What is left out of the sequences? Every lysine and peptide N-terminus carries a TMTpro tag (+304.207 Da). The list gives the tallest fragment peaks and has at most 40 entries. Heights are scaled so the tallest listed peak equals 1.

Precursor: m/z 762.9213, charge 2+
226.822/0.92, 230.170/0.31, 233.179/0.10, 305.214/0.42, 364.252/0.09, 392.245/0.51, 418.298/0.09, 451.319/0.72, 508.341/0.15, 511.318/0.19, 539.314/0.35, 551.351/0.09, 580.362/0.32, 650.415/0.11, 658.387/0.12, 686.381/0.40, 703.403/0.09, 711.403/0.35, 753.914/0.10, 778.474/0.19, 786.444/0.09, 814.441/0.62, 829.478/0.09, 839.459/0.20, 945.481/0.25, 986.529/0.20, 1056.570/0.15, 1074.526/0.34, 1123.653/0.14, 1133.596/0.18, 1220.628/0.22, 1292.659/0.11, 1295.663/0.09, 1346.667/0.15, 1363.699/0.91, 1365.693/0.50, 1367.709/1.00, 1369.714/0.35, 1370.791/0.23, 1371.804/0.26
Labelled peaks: y1 at 451.32 | y2 at 580.36 | y3 at 711.40 | y4 at 839.46 | y5 at 986.53 | y6 at 1133.60 | b1 at 392.25 | b2 at 539.31 | b3 at 686.38 | b4 at 814.44 | b5 at 945.48 | b6 at 1074.53 | a1 at 364.25 | a2 at 511.32 | a3 at 658.39 | a4 at 786.44 | parent-H2O++ at 753.91 | intact tag at 305.21
Sequences that fit:
1. SFFQMEK, probability 99%
Precursor mass error: -1.5 ppm
Bond coverage: 6 of 6
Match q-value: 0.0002
Protein: Cation transport ATPase, E1-E2 family (Bd2609, Q6MK07)
Protein's organism: Bdellovibrio bacteriovorus
Observed mass: 1523.828 Da
Residues the ladder does not order: none

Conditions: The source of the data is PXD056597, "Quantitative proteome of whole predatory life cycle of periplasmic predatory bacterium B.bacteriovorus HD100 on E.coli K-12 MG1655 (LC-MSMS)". The sample comes from Bdellovibrio bacteriovorus HD100. Sample details: strain: HD100 and K-12 MG1655; material: cell pellet; genotype: wild type; medium: Ca/HEPES buffer. Proteins were proteolysed with trypsin. Mass spectrometer: Orbitrap Fusion Lumos.